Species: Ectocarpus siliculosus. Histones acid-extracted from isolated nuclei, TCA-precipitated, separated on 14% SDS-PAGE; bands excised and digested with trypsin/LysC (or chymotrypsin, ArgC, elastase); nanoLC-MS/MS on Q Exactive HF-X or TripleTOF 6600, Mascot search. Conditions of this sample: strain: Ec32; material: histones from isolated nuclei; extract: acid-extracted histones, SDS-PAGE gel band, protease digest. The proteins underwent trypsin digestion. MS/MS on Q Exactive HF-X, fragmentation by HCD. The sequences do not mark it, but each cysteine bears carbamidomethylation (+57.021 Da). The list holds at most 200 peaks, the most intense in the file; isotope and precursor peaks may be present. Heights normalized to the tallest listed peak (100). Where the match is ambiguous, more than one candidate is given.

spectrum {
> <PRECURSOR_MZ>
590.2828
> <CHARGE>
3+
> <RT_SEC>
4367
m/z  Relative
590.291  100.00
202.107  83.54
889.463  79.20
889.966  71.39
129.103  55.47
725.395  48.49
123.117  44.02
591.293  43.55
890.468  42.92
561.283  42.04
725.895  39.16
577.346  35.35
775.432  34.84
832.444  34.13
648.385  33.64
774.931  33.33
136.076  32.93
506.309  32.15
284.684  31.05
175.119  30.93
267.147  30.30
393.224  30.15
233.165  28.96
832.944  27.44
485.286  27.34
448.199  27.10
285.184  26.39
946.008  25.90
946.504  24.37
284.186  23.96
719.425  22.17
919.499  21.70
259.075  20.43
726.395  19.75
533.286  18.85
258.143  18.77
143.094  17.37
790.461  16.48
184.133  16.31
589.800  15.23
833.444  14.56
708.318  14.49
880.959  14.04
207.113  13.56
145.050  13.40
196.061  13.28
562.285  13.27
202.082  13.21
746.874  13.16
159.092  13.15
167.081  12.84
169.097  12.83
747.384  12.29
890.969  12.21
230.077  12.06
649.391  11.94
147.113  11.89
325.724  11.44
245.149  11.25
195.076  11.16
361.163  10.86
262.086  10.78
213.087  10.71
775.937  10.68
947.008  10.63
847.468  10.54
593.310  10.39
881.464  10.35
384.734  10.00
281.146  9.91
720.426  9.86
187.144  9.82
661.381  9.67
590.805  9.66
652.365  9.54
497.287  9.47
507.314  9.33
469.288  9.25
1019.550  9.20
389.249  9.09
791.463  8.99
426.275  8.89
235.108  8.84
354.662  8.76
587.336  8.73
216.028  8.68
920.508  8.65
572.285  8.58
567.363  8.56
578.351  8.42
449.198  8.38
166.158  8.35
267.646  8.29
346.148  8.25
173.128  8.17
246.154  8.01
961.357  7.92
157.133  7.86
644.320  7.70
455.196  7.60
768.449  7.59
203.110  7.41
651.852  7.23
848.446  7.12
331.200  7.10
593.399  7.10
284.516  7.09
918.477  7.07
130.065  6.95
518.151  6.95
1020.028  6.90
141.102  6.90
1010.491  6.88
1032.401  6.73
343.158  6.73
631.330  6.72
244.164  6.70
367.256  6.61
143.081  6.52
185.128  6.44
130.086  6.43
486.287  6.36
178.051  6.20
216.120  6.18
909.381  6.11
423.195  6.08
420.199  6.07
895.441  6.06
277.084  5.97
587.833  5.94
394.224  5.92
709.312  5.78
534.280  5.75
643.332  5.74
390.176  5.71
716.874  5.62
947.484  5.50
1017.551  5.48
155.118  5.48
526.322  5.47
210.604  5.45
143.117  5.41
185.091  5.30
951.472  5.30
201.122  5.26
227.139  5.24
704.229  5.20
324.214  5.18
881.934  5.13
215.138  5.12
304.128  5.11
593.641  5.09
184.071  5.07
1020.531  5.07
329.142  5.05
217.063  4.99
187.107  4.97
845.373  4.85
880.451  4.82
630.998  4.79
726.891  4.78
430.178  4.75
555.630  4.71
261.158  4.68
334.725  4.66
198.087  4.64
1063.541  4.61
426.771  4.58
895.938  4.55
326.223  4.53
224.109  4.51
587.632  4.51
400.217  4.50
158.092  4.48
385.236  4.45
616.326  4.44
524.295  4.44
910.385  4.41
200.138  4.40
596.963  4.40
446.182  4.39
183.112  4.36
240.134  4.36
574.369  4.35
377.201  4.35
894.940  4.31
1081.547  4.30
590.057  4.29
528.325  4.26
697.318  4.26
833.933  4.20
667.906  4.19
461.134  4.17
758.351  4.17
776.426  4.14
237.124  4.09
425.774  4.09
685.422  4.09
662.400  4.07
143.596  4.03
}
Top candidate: EM[+15.9949]SDGWKEAAAALFAR [0.99]
Chemical formula: C77H117N21O25S
Matched intensity: 15%
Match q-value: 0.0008
Source protein: proton-translocating NAD(P)(+) transhydrogenase (Esi_0072_0041, D8LSE0)
Location: 205-220
Measured neutral mass: 1767.827 Da
Order not fixed by the main ion series: E1-M2, S3-W6, F14-A15
Peak identities: 175.119 y1 | 393.224 y3 | 506.309 y4 | 577.346 y5 | 648.385 y6 | 719.425 y7 | 790.461 y8 | 919.499 y9 | 524.295 y10++ | 746.874 y14++ | 277.084 b2 | 158.092 y1-NH3 | 245.149 y4-NH3++ | 213.087 b2-CH4SO | 259.075 b2-H2O | 461.134 b4-H2O | 518.151 b5-H2O | 704.229 b6-H2O | 1032.401 b9-H2O | 159.092 Imm-W | 394.224 y3 13C | 507.314 y4 13C | 578.351 y5 13C | 649.391 y6 13C | 720.426 y7 13C | 791.463 y8 13C | 920.508 y9 13C
Likely also present: RGM[+15.9949]SIM[+15.9949]NSFINDVFERVAGESGKLTR (5+, m/z 590.10): 361.163 b3 | 389.249 y3 | 448.199 b4 | 561.283 b5 | 574.369 y5 | 708.318 b6 | 847.468 y8